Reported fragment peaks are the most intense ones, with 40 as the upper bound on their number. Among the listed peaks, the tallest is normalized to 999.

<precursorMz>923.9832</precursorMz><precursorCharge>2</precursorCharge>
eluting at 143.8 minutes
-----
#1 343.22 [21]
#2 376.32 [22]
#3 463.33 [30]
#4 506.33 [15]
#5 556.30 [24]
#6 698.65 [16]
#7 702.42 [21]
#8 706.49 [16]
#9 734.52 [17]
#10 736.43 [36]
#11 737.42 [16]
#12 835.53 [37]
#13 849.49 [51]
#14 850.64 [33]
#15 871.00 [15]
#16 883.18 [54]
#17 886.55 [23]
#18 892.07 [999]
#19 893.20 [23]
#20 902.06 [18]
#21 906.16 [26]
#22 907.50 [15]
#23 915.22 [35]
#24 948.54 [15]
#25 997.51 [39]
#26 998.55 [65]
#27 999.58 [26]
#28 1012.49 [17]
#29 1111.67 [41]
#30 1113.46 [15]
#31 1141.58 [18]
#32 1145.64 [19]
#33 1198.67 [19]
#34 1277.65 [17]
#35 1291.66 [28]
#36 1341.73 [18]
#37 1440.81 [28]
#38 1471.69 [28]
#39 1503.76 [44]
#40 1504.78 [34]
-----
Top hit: (tmt)-LYTVEYLSNM(ox)VGGR
Est. probability: 99%
Also possible: none close
Mods: a TMT 6/10/11-plex tag on the N-terminus and oxidation on M10; Intensity explained: 20%; Bonds covered: 7 of 13; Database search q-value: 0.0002; Taxon: Homo sapiens; Precursor neutral mass: 1845.952 Da; Order not shown by the fragments: T3-V4, N9-R14
Interpreted peaks:
| m/z | ion |
|---|---|
| 343.22 | b1 |
| 506.33 | b2 |
| 706.49 | b4 |
| 736.43 | y7 |
| 737.42 | y7 isotope |
| 835.53 | b5 |
| 849.49 | y8 |
| 850.64 | y8 isotope |
| 915.22 | precursor-H2O++ |
| 998.55 | b6 |
| 999.58 | b6 isotope |
| 1111.67 | b7 |
| 1198.67 | b8 |

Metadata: The material is from Homo sapiens. Experimental condition: run type: fraction series; strain: Jurkat; material: cells; health: T-cell acute lymphoblastic leukemia cell line; time: 4 hours; tmt channels: vehicle (DMSO) x3, ALV1 1 µM, ALV2 1 µM; fraction: 22. Proteins were subjected to digestion with trypsin. These are CID spectra acquired on Orbitrap Fusion Lumos. The fragment scans are low resolution (about ±0.5 m/z).